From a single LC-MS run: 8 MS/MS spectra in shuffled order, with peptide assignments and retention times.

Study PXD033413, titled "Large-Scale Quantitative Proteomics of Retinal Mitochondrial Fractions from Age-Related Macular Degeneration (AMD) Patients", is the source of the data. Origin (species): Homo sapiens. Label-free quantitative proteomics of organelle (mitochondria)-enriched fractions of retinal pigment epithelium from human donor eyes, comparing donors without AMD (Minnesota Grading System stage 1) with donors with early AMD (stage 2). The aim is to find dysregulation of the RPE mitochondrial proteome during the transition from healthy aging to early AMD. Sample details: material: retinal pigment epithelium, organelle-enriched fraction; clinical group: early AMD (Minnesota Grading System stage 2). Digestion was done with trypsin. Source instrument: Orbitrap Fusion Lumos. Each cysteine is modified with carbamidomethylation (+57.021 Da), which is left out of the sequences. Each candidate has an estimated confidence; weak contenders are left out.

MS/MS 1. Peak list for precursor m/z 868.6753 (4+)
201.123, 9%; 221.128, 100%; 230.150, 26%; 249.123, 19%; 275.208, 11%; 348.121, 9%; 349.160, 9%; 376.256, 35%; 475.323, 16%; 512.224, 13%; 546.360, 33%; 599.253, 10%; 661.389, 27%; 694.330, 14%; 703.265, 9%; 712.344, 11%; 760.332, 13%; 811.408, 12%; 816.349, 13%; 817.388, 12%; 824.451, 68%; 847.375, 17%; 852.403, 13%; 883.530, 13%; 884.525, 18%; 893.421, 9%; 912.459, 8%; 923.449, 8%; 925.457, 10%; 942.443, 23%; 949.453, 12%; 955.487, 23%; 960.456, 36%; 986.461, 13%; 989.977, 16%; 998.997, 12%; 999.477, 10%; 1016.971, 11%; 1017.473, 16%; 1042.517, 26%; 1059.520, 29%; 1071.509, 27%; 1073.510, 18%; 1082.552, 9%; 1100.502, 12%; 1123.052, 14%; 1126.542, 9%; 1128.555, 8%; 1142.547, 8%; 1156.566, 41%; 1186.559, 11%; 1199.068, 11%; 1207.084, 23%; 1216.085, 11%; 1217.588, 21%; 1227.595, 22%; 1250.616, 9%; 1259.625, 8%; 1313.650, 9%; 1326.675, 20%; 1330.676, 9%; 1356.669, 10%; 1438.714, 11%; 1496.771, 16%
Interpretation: TFPNHYSIVTGLYEESHGIVANSMYDAVTKK [confident]
Peak annotations: int. SI (201.123); a_2 (221.128); int. TK (230.150); b_2 (249.123); y_2 (275.208); int. PNH (349.160); y_3 (376.256); y_4 (475.323); int. PNHY (512.224); y_5 (546.360); int. PNHYS (599.253); y_6 (661.389); int. PNHYSI (712.344); b_6 (760.332); y_7 (824.451); b_7 (847.375); y_17^2 (925.457); b_8-H2O (942.443); y_8 (955.487); b_8 (960.456); y_18^2 (989.977); b_18^2 (1016.971); b_18^2 M+1 (1017.473); y_9 (1042.517); b_9 (1059.520); y_19^2 (1071.509); b_19^2 (1073.510); b_20^2 (1123.052); b_10-H2O (1142.547); y_10 (1156.566); y_22^2 (1207.084); b_11 (1217.588); y_11 (1227.595); b_12-NH3 (1313.650); y_12 (1326.675); b_12 (1330.676); y_25^2 (1356.669); y_14 (1496.771)
RT: 110.8 min

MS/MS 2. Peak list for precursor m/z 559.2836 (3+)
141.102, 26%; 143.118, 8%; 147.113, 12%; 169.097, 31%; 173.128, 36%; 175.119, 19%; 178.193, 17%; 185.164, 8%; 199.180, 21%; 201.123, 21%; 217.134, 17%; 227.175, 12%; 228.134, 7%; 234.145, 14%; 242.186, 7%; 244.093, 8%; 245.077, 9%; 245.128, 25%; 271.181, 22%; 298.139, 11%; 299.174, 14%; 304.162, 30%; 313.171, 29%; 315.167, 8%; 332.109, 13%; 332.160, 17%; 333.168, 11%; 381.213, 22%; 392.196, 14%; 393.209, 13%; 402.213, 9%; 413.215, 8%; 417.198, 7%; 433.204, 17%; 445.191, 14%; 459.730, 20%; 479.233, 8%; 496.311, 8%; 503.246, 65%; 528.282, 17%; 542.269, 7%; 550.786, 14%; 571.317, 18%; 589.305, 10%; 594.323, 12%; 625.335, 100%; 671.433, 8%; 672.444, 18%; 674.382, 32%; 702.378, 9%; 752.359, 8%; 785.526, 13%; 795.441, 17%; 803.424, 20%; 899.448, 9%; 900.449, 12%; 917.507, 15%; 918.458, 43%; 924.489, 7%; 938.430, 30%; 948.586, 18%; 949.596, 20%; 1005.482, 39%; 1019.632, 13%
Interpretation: LKTDMYEGLPFFSK [confident]
Peak annotations: y_1 (147.113); y_2 (234.145); b_2 (242.186); y_5-H2O^2 (304.162); y_5^2 (313.171); y_3 (381.213); int. PFF (392.196); int. PFFS (479.233); y_4 (528.282); b_5 (589.305); y_5 (625.335); b_6 (752.359); y_7 (795.441); y_8 (924.489); b_8 (938.430)
RT: 103.3 min

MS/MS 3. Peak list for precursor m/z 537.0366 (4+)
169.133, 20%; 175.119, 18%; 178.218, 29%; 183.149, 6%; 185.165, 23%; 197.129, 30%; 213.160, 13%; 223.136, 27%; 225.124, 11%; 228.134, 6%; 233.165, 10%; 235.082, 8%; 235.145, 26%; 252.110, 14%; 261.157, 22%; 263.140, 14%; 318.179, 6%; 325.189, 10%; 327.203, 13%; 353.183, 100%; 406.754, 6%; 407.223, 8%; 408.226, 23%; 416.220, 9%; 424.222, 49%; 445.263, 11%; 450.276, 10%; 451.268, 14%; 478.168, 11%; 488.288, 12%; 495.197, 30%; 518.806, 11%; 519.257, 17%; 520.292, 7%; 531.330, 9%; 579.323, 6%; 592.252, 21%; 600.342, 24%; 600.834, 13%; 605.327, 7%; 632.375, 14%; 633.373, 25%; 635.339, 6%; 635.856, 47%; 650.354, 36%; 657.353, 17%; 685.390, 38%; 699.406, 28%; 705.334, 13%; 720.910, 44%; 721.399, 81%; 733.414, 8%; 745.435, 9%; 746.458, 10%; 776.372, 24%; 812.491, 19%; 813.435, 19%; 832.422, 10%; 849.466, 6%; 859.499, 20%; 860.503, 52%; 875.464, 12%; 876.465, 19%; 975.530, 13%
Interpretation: NHQDPLAVAYHLIIDNRR [confident]
Peak annotations: y_1 (175.119); y_3^2 (223.136); b_2-NH3 (235.082); b_2 (252.110); y_3 (445.263); y_7^2 (450.276); b_4-NH3 (478.168); b_4 (495.197); y_8^2 (518.806); b_5 (592.252); y_9^2 (600.342); y_10^2 (635.856); y_11^2 (685.390); b_6 (705.334); y_12^2 (720.910); b_7 (776.372)
RT: 95.6 min

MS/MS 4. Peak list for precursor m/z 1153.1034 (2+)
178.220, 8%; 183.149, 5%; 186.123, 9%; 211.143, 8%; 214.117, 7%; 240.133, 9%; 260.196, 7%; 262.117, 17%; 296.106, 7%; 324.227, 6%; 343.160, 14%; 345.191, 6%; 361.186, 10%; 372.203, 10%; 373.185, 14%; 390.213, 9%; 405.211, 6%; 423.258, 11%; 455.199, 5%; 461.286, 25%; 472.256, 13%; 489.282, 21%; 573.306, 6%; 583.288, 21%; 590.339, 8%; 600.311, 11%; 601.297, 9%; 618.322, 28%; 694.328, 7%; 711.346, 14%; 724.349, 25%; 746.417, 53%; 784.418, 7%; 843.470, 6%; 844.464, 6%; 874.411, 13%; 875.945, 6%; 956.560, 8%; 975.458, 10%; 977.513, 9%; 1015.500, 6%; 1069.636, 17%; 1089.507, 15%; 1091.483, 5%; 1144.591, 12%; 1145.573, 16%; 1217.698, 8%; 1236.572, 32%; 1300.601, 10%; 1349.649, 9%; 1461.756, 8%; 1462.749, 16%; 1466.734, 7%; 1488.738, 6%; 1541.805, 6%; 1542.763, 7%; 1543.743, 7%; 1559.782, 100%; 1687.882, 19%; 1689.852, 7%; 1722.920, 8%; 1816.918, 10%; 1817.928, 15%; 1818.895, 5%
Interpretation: KFNVEKPLIFNTYQCYLK [confident]
Peak annotations: int. PL-CO (183.149); int. NV-CO (186.123); int. PL (211.143); int. NV (214.117); y_2 (260.196); int. FN (262.117); int. PLI (324.227); int. NVE (343.160); int. FNV (361.186); b_3-H2O (372.203); b_3-NH3 (373.185); b_3 (390.213); y_3 (423.258); a_4 (461.286); b_4-NH3 (472.256); b_4 (489.282); y_4 (583.288); b_5-H2O (600.311); b_5-NH3 (601.297); b_5 (618.322); y_5-NH3 (694.328); y_5 (711.346); b_6 (746.417); b_7 (843.470); y_6 (874.411); b_8 (956.560); y_7 (975.458); b_9 (1069.636); y_8 (1089.507); prec-NH3^2 (1144.591); y_9 (1236.572); y_10 (1349.649); y_11 (1462.749); y_12-NH3 (1542.763); y_12 (1559.782); y_13 (1687.882); b_14 (1722.920); y_14 (1816.918); y_14 M+1 (1817.928)
RT: 90.8 min

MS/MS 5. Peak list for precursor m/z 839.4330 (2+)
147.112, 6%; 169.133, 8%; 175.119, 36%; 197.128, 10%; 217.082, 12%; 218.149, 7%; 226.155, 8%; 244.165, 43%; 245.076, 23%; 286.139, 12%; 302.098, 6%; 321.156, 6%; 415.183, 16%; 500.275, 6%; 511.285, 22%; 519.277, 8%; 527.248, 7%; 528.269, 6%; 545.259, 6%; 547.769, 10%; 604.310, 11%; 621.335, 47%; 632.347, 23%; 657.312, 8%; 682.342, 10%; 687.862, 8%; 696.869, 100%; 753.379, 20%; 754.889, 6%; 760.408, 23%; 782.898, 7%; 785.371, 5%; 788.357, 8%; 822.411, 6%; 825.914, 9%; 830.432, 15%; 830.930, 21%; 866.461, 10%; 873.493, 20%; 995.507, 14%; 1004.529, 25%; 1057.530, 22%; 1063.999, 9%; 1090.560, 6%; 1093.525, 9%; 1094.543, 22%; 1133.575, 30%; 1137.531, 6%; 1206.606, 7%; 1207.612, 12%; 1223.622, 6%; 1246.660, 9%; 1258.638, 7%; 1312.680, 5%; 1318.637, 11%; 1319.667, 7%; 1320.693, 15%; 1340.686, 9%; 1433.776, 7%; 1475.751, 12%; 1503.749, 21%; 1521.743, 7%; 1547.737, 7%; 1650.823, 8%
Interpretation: LGDELEMIRPSVYR [confident]
Peak annotations: y_1 (175.119); int. DE-CO (217.082); int. DE (245.076); b_3 (286.139); int. GDE (302.098); y_2-NH3 (321.156); b_4 (415.183); a_5 (500.275); y_8^2 (511.285); b_5 (528.269); y_5-NH3 (604.310); y_5 (621.335); y_10^2 (632.347); b_6 (657.312); y_11-H2O^2 (687.862); y_11^2 (696.869); y_6-NH3 (760.408); y_13^2 (782.898); b_7 (788.357); prec-H2O^2 (830.432); prec-NH3^2 (830.930); y_7-NH3 (873.493); y_8-NH3 (1004.529); b_9 (1057.530); y_9-NH3 (1133.575); b_11-H2O (1223.622); y_10-NH3 (1246.660); b_12 (1340.686); a_13 (1475.751); b_13 (1503.749); y_13-NH3 (1547.737)
RT: 76.5 min

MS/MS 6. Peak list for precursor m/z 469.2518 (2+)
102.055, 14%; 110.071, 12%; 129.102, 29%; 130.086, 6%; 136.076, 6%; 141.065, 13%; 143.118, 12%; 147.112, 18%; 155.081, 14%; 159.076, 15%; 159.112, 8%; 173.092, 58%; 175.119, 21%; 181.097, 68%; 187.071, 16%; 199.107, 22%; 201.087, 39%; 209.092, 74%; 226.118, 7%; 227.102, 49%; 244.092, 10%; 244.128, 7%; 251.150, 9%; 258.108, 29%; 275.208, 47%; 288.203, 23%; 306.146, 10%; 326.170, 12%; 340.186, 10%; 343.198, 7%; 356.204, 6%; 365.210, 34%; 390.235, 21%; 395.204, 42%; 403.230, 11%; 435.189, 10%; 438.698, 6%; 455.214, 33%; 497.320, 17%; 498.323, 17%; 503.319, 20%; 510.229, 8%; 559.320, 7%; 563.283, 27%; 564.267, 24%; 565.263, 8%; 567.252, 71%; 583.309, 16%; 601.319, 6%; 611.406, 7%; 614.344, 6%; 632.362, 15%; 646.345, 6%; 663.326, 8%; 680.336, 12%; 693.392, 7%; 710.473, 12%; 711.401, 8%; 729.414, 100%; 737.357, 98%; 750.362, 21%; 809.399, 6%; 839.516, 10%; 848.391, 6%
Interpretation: (-17.03)-QPPEIDKK [confident]
Peak annotations: immonium E (102.055); y_1-H2O (129.102); y_1-NH3 (130.086); y_1 (147.112); a_2 (181.097); b_2 (209.092); y_2 (275.208); b_3 (306.146); int. PEI (340.186); y_6-H2O^2 (356.204); y_6^2 (365.210); y_3 (390.235); b_4 (435.189); int. PEID (455.214); y_4 (503.319); int. PEIDK (583.309); y_5-H2O (614.344); y_5 (632.362); y_6-H2O (711.401); y_6 (729.414)
RT: 27.0 min

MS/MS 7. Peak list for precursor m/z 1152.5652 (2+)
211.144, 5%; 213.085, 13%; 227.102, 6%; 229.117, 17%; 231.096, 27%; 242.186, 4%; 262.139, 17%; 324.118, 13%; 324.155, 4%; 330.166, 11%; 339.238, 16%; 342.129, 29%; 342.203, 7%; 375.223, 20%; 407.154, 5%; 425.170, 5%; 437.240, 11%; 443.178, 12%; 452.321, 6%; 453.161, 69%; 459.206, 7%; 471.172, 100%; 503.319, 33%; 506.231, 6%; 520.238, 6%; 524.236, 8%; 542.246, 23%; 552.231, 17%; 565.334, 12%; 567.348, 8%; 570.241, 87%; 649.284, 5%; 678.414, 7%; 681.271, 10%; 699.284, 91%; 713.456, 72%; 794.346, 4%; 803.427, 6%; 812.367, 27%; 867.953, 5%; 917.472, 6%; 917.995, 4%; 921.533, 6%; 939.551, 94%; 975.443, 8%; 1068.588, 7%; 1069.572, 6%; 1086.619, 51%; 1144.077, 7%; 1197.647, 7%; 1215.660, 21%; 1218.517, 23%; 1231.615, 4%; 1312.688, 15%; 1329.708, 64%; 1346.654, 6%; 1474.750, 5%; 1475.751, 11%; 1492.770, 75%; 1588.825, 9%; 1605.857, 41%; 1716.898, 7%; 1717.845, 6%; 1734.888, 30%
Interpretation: (-17.03)-QETEVELYNEFPEPIKLDK [confident]
Peak annotations: int. PI (211.144); a_2 (213.085); int. PE (227.102); int. EV (229.117); int. ET (231.096); int. IK (242.186); y_2 (262.139); b_3-H2O (324.118); int. PEP (324.155); int. TEV (330.166); int. PIK (339.238); b_3 (342.129); int. VEL (342.203); y_3 (375.223); int. YNE (407.154); int. PEPI (437.240); a_4 (443.178); int. PIKL (452.321); b_4-H2O (453.161); int. ETEV (459.206); b_4 (471.172); y_4 (503.319); int. ELYN (520.238); a_5 (542.246); b_5-H2O (552.231); int. PEPIK (565.334); int. PIKLD (567.348); b_5 (570.241); int. PEPIKL (678.414); b_6-H2O (681.271); b_6 (699.284); y_6 (713.456); y_13^2 (803.427); b_7 (812.367); y_14^2 (867.953); y_8-H2O (921.533); y_8 (939.551); y_9 (1086.619); y_10-H2O (1197.647); y_10 (1215.660); b_10 (1218.517); y_11-NH3 (1312.688); y_11 (1329.708); y_12-H2O (1474.750); y_12-NH3 (1475.751); y_12 (1492.770); y_13-NH3 (1588.825); y_13 (1605.857); y_14-H2O (1716.898); y_14 (1734.888)
RT: 127.4 min

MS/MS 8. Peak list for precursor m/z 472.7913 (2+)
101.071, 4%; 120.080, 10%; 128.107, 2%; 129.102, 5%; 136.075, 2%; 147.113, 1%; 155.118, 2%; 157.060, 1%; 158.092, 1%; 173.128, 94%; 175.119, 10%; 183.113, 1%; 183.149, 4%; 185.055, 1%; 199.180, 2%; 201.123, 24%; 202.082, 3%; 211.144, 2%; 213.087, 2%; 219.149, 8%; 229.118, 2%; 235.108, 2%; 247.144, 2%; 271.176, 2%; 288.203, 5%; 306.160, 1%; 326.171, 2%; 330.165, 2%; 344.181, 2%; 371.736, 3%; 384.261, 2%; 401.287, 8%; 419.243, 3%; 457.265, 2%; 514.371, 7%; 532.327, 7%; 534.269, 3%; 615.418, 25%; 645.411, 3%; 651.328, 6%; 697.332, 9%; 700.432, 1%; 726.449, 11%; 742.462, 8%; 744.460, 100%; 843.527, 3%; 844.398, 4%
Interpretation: TVETLLLR [confident]
Peak annotations: y_1-NH3 (158.092); a_2 (173.128); y_1 (175.119); b_2-H2O (183.113); b_2 (201.123); int. VE (229.118); y_2-NH3 (271.176); y_2 (288.203); int. ETL-H2O (326.171); b_3 (330.165); int. ETL (344.181); y_3-NH3 (384.261); y_3 (401.287); int. ETLL (457.265); y_4 (514.371); y_5 (615.418); y_6-H2O (726.449); y_6 (744.460); y_7 (843.527)
RT: 68.7 min